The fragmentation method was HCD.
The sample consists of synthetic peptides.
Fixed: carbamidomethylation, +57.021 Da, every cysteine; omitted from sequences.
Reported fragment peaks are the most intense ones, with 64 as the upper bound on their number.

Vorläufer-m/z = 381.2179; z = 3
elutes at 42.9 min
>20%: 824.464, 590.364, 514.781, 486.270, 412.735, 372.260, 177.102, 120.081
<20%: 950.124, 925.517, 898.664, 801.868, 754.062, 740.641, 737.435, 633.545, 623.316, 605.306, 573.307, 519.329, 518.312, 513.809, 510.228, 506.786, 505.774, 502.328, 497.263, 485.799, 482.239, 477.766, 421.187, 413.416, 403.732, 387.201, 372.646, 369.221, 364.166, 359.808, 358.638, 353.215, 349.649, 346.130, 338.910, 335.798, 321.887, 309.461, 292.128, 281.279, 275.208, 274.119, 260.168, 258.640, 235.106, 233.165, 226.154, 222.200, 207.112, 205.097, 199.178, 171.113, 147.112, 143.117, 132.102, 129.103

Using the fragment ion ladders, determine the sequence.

Precursor (3+) at m/z 381.2179: neutral mass 1140.632 Da.

y series, reading in from the C-terminus, initial value water plus a proton (19.018):
y1 147.112: +128.094 = K
y2 275.208: +128.096 = K
y3 372.260: +97.052 = P
y4 519.329: +147.069 = F
y5 590.364: +71.035 = A
y6 737.435: +147.071 = F
y7 824.464: +87.029 = S
From the final y ion to the whole peptide (MH+): 317.18 = a gap of unknown composition

b ladder (N-terminus first), start = proton (1.007):
b2 171.113: +170.106 = maybe A + V, or G + L/I; order not shown
b ion 623.316: +452.203 = a gap of unknown composition

b 171.113 plus y 824.464 differs from the neutral mass plus two protons by 147.07 = F

Partial sequence: [170.106 Da]FSFAFPKK.

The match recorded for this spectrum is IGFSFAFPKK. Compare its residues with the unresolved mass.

Gap 170.106 -> IG (170.106)
The whole peptide comes to 1140.633 Da, against 1140.632 measured.

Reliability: very high, 99%
Marked peaks: {"514.781": "y9²⁺", "824.464": "y7", "120.081": "imm. F", "177.102": "int(GF-CO)", "372.260": "y3", "590.364": "y5", "486.270": "y8²⁺", "412.735": "y7²⁺", "737.435": "y6", "519.329": "y4", "205.097": "int(GF)", "129.103": "y1-H2O", "171.113": "b2", "292.128": "int(GFS)", "226.154": "int(PK)", "505.774": "y9-H2O²⁺", "207.112": "int(FS-CO)", "147.112": "y1", "235.106": "int(FS)", "369.221": "y6²⁺", "403.732": "y7-H2O²⁺", "260.168": "y4²⁺", "143.117": "a2", "605.306": "b6-H2O", "387.201": "b4-H2O", "275.208": "y2", "623.316": "b6", "274.119": "int(GFS-H2O)"}